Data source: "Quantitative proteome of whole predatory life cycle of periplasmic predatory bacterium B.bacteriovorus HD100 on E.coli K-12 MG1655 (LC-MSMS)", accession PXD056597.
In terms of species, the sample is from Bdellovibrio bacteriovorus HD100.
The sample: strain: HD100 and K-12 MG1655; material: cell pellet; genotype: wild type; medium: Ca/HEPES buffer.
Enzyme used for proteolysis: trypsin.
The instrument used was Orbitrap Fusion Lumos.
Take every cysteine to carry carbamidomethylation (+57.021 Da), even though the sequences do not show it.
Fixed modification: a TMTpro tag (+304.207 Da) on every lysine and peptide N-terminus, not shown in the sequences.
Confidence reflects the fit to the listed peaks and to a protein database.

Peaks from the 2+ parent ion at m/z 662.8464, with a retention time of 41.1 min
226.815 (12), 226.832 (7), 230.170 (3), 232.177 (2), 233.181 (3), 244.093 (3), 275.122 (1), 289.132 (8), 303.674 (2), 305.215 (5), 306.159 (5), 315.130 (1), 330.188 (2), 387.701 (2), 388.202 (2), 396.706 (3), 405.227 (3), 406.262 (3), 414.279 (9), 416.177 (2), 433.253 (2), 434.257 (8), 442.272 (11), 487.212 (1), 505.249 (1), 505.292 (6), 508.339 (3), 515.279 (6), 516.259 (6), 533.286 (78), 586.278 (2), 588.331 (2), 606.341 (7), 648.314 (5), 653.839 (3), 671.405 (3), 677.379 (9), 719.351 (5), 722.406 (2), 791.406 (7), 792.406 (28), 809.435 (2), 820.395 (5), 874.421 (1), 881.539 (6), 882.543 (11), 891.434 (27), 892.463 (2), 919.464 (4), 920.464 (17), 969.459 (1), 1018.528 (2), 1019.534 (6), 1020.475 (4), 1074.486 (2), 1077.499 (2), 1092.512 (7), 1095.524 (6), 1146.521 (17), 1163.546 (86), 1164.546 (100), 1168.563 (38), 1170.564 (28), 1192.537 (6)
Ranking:
1. EATADQVMR: high
Monoisotopic mass: 1323.6777 Da
Precursor mass error: +0.4 ppm
Bond coverage: 7 of 8
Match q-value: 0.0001
Source protein: PLD phosphodiesterase domain-containing protein (Bd1257, Q6MNJ6)
Location: 533-541
Organism: Bdellovibrio bacteriovorus
Fragment assignments: [(289.132, "y2-NH3"), (305.215, "cleaved tag"), (306.159, "y2"), (315.130, "int(ADQ)"), (388.202, "y3-NH3"), (405.227, "y3"), (406.262, "a1"), (416.177, "int(TADQ)"), (434.257, "b1"), (505.292, "b2"), (515.279, "y4-H2O"), (516.259, "y4-NH3"), (533.286, "y4"), (588.331, "b3-H2O"), (606.341, "b3"), (648.314, "y5"), (653.839, "p-H2O(2+)"), (677.379, "b4"), (719.351, "y6"), (792.406, "b5"), (820.395, "y7"), (891.434, "y8"), (892.463, "a6"), (920.464, "b6"), (1019.534, "b7")]